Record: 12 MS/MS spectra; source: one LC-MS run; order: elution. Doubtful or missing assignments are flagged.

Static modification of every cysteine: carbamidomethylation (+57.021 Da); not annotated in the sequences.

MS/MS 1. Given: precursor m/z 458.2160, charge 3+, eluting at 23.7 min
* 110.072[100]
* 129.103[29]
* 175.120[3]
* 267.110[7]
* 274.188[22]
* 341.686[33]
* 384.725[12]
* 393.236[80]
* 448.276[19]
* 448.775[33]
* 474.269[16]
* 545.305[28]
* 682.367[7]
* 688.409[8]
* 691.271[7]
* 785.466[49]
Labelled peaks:
mz,ion
110.072,imm. H
341.686,y(6)²⁺
545.305,y(5)
274.188,y(2)
474.269,y(4)
691.271,b(6)
682.367,y(6)
267.110,b(2)
175.120,y(1)
Candidates:
1) HETEGHHAAEVR	99%
Precursor mass error: -1.3 ppm | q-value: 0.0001

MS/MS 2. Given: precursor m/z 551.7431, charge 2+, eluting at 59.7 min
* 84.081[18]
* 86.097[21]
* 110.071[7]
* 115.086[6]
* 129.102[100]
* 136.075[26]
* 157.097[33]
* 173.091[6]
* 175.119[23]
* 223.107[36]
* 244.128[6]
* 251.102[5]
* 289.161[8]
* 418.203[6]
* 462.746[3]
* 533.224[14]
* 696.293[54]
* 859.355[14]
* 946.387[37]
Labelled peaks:
mz,ion
129.102,a(2)
696.293,y(5)
946.387,y(7)
223.107,int SY-CO
157.097,b(2)
136.075,imm. Y
175.119,y(1)
859.355,y(6)
533.224,y(4)
289.161,y(2)
244.128,b(3)
418.203,y(3)
251.102,int SY
Candidates:
1) GVSYYDENR	99%
Precursor mass error: -1.0 ppm | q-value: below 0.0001

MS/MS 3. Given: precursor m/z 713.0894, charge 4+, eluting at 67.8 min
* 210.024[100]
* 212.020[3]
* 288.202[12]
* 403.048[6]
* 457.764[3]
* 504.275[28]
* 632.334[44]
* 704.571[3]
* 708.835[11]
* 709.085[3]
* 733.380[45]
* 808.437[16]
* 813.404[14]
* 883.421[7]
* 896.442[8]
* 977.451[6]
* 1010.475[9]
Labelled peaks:
mz,ion
733.380,y(6)
632.334,y(5)
504.275,y(4)
288.202,y(2)
708.835,prec-NH3⁴⁺
896.442,y(7)
977.451,b(18)²⁺
709.085,prec-NH3⁴⁺ iso1
Candidates:
1) SDNATTRAEGNHNKETLNYTQSELR	90%
Precursor mass error: -1.8 ppm | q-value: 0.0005

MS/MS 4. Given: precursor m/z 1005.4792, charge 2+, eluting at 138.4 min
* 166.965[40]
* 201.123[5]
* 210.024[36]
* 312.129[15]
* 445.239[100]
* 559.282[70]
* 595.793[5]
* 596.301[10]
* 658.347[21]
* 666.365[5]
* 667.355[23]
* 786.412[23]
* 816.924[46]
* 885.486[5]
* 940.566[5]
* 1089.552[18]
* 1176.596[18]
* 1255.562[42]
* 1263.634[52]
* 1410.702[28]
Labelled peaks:
mz,ion
445.239,y(4)
559.282,y(5)
1263.634,y(12)
1410.702,y(13)
786.412,y(7)
658.347,y(6)
1176.596,y(11)
1089.552,y(10)
885.486,y(8)
Candidates:
1) IGEGDQFSSGFVQVNPNSK	99%
Precursor mass error: -2.6 ppm | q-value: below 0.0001

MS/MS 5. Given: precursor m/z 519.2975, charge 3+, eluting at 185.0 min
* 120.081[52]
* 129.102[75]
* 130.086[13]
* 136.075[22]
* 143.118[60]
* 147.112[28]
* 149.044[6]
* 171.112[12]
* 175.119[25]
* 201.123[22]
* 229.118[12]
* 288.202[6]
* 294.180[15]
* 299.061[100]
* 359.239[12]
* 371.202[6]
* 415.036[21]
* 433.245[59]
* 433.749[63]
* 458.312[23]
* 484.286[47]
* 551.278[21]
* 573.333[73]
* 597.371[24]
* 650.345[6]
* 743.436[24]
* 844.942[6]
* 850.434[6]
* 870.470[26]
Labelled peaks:
mz,ion
573.333,y(5)
120.081,b(2)-NH3²⁺
484.286,b(4)
870.470,b(8)
175.119,y(1)
743.436,y(7)
597.371,b(5)
458.312,y(4)
359.239,y(3)
371.202,b(3)
288.202,y(2)
Candidates:
1) RVDLISEGIDVALR	99%
Precursor mass error: -1.5 ppm | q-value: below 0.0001

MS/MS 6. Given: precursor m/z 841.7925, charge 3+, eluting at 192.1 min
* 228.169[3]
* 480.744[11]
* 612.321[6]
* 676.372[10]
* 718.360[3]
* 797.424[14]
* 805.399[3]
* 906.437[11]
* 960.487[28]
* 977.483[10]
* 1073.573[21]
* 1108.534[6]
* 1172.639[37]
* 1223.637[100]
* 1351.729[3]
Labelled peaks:
mz,ion
1223.637,y(11)
1172.639,b(11)
960.487,b(9)
1073.573,b(10)
797.424,b(8)
480.744,b(9)²⁺
676.372,y(12)²⁺
612.321,y(11)²⁺
1351.729,y(12)
228.169,int VK
Candidates:
1) RPAVTSGQYIVKPGDTLFSIAFR	60%

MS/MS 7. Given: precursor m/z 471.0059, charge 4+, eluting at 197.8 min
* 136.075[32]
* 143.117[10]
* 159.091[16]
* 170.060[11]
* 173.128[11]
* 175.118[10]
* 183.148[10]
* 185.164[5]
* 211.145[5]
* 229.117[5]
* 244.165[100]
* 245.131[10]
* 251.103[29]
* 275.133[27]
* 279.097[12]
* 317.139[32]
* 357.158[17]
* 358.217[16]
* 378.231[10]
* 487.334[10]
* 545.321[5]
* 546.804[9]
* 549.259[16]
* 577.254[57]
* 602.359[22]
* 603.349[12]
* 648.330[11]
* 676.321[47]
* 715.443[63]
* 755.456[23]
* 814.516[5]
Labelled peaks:
mz,ion
715.443,y(6)
577.254,b(4)
676.321,b(5)
136.075,imm. Y
317.139,b(2)
251.103,int DY-CO
602.359,y(5)
549.259,a(4)
279.097,int DY
603.349,y(10)²⁺
648.330,a(5)
175.118,y(1)
487.334,y(4)
546.804,y(9)²⁺
814.516,y(7)
229.117,int ID
Candidates:
1) RCPYVIDYVIDLAKR	99%
Precursor mass error: -1.8 ppm | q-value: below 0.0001

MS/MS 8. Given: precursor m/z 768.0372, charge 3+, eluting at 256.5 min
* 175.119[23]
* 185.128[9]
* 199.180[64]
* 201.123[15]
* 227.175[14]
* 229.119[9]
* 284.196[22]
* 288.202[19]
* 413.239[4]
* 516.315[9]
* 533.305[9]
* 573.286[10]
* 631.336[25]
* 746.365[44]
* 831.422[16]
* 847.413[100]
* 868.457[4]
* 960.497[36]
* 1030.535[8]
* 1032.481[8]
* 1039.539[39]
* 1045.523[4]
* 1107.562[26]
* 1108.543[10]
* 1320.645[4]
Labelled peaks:
mz,ion
847.413,y(7)
746.365,y(6)
960.497,y(8)
1107.562,y(9)
631.336,y(5)
175.119,y(1)
288.202,y(2)
201.123,int SI
516.315,y(4)
229.119,int VE
1032.481,b(11)
Candidates:
1) NDGNLFGGSIGYFLTDDVELR	90%
Precursor mass error: -0.7 ppm | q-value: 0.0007

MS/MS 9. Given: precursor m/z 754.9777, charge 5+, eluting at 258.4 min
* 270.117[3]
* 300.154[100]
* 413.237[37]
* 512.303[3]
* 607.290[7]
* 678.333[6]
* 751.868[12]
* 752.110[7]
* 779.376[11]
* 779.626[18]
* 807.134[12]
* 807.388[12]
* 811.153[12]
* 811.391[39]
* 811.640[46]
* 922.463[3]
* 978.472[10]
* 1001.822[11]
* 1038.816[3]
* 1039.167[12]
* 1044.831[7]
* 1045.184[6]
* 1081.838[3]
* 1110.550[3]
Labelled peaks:
mz,ion
300.154,b(3)
413.237,b(4)
1001.822,y(26)³⁺
607.290,y(5)
678.333,y(6)
270.117,y(2)
512.303,b(5)
1110.550,y(20)²⁺
922.463,y(8)
Candidates:
1) DLALVQQAFNQWHAESGRPLCQLSVMLAHTVNH	90%
Precursor mass error: -1.3 ppm | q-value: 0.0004

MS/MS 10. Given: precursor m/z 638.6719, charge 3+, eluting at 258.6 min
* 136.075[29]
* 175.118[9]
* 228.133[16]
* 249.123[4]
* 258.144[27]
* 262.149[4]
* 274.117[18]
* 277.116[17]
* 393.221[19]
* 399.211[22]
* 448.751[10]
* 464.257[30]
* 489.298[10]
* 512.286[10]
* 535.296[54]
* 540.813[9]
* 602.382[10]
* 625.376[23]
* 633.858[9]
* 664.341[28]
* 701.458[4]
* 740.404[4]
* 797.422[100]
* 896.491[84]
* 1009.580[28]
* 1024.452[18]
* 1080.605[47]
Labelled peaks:
mz,ion
797.422,y(7)
896.491,y(8)
1080.605,y(10)
1009.580,y(9)
258.144,int SVA
625.376,y(5)
399.211,y(3)
274.117,b(3)-H2O
277.116,int FE
228.133,int NL
448.751,y(8)²⁺
512.286,y(4)
540.813,y(10)²⁺
175.118,y(1)
633.858,y(12)²⁺
740.404,y(6)
249.123,int FE-CO
262.149,y(2)
Candidates:
1) GSFENLSVAIVGDILHSR	99%
Precursor mass error: -3.6 ppm | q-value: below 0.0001

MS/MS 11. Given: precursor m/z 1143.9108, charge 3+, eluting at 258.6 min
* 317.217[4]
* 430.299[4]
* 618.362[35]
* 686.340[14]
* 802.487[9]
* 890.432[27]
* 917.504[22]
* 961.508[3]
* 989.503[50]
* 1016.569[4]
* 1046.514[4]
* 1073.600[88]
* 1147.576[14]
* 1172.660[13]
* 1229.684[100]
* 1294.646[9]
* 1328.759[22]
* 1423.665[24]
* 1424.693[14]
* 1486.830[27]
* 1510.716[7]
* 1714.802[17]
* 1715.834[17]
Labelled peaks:
mz,ion
1229.684,y(13)
1073.600,y(11)
989.503,b(9)
618.362,y(6)
890.432,b(8)
1486.830,y(16)
1423.665,b(13)
1328.759,y(14)
917.504,y(9)
1714.802,b(16)
686.340,b(6)
1147.576,b(11)
1172.660,y(12)
802.487,y(8)
1294.646,b(12)
1510.716,b(14)
317.217,y(3)
1016.569,y(10)
430.299,y(4)
1046.514,b(10)
961.508,a(9)
Candidates:
1) REETGLGFVGTFESGFTQGTVGVGVDAIGMLGLK	99%
Precursor mass error: -5.3 ppm | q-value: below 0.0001

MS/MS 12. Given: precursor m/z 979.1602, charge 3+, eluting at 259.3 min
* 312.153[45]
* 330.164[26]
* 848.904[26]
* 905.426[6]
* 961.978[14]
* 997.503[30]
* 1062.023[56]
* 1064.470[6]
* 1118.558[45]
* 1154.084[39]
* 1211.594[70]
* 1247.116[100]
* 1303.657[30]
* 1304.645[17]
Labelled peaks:
mz,ion
1247.116,y(23)²⁺
1211.594,y(22)²⁺
1062.023,y(19)²⁺
312.153,b(3)-H2O
1118.558,y(20)²⁺
1154.084,y(21)²⁺
997.503,y(18)²⁺
1303.657,y(24)²⁺
330.164,b(3)
848.904,y(15)²⁺
961.978,y(17)²⁺
1064.470,y(9)
905.426,y(16)²⁺
Candidates:
1) ESILADALEALIGAIYLDADMDTARER	90%
Precursor mass error: -1.9 ppm | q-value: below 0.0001

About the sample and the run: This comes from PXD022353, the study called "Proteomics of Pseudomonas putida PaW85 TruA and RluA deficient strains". The biological source of the sample is Pseudomonas putida KT2440. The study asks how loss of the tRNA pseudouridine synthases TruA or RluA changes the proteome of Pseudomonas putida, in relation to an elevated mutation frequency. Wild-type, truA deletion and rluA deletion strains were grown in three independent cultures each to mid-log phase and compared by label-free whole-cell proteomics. The sample: strain: PaW85 (KT2440 isogenic); material: whole cells; genotype: rluA deletion; medium: M9 glucose + casamino acids; time: mid-log phase. The proteins underwent trypsin digestion. Instrument: LTQ Orbitrap XL.